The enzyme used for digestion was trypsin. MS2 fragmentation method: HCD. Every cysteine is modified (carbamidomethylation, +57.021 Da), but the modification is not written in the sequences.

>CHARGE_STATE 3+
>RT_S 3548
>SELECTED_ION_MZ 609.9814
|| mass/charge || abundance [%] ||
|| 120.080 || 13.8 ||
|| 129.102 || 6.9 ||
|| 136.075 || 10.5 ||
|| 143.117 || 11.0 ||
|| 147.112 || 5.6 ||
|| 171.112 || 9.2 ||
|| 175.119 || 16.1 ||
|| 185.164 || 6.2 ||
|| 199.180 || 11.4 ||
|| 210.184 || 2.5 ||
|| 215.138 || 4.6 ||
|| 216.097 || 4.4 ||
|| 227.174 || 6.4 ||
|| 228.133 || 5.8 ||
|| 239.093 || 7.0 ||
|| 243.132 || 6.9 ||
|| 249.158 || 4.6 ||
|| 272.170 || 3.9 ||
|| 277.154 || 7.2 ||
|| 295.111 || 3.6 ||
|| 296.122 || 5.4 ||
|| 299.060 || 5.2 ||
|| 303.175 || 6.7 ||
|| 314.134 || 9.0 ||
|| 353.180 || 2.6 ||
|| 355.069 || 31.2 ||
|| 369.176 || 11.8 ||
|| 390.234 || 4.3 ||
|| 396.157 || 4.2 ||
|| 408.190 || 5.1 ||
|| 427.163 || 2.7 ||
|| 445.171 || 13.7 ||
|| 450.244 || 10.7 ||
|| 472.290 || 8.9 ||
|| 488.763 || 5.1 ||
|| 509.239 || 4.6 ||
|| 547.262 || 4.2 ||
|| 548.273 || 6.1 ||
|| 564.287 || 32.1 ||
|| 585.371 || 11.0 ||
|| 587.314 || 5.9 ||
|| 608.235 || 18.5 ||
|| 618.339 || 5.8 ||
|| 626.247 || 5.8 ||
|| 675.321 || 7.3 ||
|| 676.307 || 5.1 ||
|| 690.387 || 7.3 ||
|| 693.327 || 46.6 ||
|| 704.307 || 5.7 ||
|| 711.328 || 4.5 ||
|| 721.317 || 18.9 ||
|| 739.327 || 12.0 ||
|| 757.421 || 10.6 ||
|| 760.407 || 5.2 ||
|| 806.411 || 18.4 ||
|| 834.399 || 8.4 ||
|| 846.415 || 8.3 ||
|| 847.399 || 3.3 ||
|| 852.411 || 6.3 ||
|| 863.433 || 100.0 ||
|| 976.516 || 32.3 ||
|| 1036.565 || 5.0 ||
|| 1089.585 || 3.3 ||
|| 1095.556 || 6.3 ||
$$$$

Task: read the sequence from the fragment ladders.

Given a precursor m/z of 609.9814 and a charge of 3+, the neutral mass equals 1826.922 Da.

y ions, from the C-terminus, starting at water plus a proton (19.018):
y1 175.119: +156.101 = R
y2 303.175: +128.056 = Q
y3 450.244: +147.069 = F
y4 564.287: +114.043 = N
y5 693.327: +129.040 = E
y6 806.411: +113.084 = L/I
y7 863.433: +57.022 = G
y8 976.516: +113.083 = L/I
y9 1089.585: +113.069 = L/I
Remainder from the last y ion to MH+: 738.34 = an unassigned stretch

Take a proton (1.007) as the start and read the b series from the N-terminus:
b 626.247: +625.240 = an unassigned stretch
b 739.327: +113.080 = L/I
b 852.411: +113.084 = L/I

Sequence with mass gaps: [625.240 Da]LLLGLENFQR. L = Leu or Ile.

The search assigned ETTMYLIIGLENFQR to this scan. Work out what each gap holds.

The gap of 625.240 is ETTMY, calculated 625.242.
Whole peptide: calculated 1826.924 Da, measured 1826.922.

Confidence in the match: 0.99
Ion assignments: 120.080 (imm. F); 136.075 (imm. Y); 143.117 (IG-CO internal); 171.112 (IG internal); 175.119 (y1); 199.180 (LI-CO internal); 215.138 (LE-CO internal); 227.174 (LI internal); 243.132 (LE internal); 249.158 (YL-CO internal); 277.154 (YL internal); 295.111 (MY internal); 303.175 (y2); 314.134 (b3-H2O); 390.234 (YLI internal); 396.157 (TMY internal); 408.190 (MYL internal); 445.171 (b4-H2O); 450.244 (y3); 488.763 (y8(2+)); 509.239 (TMYL internal); 547.262 (y4-NH3); 564.287 (y4); 608.235 (b5-H2O); 626.247 (b5); 675.321 (y5-H2O); 676.307 (y5-NH3); 693.327 (y5); 721.317 (b6-H2O); 739.327 (b6); 806.411 (y6); 834.399 (b7-H2O); 846.415 (y7-NH3); 852.411 (b7); 863.433 (y7); 976.516 (y8); 1089.585 (y9)